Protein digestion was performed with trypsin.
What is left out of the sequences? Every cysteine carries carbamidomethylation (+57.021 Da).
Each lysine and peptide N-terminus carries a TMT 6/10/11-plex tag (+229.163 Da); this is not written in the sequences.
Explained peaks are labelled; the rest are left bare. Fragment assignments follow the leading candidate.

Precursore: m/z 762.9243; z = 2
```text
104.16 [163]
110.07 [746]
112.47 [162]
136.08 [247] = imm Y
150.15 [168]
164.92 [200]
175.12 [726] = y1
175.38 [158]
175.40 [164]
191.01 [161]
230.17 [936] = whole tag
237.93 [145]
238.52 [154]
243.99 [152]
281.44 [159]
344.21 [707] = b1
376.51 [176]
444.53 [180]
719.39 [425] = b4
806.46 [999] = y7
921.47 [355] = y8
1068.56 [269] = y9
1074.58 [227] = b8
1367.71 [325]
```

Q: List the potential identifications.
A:
1. NLFDLGGQYLR (0.99)